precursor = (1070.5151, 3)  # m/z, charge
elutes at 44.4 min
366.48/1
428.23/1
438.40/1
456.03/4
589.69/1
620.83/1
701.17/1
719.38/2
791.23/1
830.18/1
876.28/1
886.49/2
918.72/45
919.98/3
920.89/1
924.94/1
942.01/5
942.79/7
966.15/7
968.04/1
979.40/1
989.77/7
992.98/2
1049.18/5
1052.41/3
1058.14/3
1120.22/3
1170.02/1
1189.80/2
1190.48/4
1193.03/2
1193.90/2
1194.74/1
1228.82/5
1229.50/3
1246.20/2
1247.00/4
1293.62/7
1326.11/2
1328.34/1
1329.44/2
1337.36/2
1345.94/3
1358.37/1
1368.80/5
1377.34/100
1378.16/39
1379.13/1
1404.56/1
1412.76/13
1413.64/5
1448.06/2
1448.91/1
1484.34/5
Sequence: ELAAAPAEAM(+15.99)QFDNLAILVEHAHGETC(+57.02)ER
Assignment confidence: 90%
Formula: C136H213N39O47S2
Calculated mass: 3208.4917 Da
Error: +9.9 ppm
Backbone bonds with an ion: 8 of 28
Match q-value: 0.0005
Protein: Isoleucine--tRNA ligase (ileS, A0A2T5IR36)
Protein positions: 860-888
Organism: Trichococcus patagoniensis
Observed mass: 3208.523 Da
Order not shown by the fragments: E1-L2, E8-M10, Q11-V19, E20-R29
Fragment assignments:
mz,ion
918.72,y24+++
966.15,y26+++
992.98,b19++
1120.22,y19++
1293.62,y22++
1329.44,y23++
1368.80,y24-H2O++
1377.34,y24++
1412.76,y25++
1484.34,y27++

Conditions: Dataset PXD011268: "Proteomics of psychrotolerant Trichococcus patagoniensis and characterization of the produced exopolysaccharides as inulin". This one is from Trichococcus patagoniensis. Protein digestion was performed with trypsin. Spectra from LTQ Orbitrap, fragmentation method CID. Fragments were measured at unit resolution, so match them within 0.5 m/z.